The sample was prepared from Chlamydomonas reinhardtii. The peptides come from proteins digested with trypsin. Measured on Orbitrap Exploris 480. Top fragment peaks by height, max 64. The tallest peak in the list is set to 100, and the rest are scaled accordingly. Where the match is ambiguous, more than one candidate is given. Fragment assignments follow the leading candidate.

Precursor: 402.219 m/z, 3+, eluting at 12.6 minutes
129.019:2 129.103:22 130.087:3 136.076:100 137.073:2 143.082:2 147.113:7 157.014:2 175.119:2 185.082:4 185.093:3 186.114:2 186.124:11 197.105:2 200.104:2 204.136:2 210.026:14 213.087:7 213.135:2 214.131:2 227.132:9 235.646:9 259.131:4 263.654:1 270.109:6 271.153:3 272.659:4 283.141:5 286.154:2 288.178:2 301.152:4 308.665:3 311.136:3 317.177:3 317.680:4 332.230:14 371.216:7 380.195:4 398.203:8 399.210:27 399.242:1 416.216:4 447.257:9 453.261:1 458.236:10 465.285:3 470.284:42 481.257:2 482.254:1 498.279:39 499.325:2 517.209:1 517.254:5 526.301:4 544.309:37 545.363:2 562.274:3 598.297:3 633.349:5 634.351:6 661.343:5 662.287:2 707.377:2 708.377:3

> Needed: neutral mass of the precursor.
In daltons, 1203.635, from (m/z − 1.00728) × 3.

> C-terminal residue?
Lysine, written K.

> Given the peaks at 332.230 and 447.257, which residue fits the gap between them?
The spacing comes out at 115.027. That corresponds to aspartate (D), residue mass 115.027.

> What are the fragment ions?
* 147.11 = y1
* 332.23 = y3
* 447.26 = y4
* 544.31 = y5
* 272.66 = y5++
* 707.38 = y6
* 214.13 = b2
* 271.15 = b3
* 399.21 = b4
* 498.28 = b5
* 661.34 = b6
* 129.10 = y1-H2O
* 130.09 = y1-NH3
* 526.30 = y5-H2O
* 263.65 = y5-H2O++
* 197.11 = b2-NH3
* 481.26 = b5-NH3
* 371.22 = a4
* 470.28 = a5
* 633.35 = a6
* 185.09 = int PD-CO
* 186.12 = int GK
* 213.09 = int PD
* 270.11 = int PDG
* 301.15 = int DGK
* 398.20 = int PDGK
* 136.08 = imm. Y

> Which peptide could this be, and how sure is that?
GRGQVYPDGKK - 99%

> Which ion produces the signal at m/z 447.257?
The signal at m/z 447.257 is annotated y4: the last 4 residues (DGKK), charge 1+.

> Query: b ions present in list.
b2, b3, b4, b5 and b6.

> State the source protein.
Cytochrome f (petA, P23577), residues 186 to 196.

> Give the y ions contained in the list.
y1, y3, y4, y5 and y6.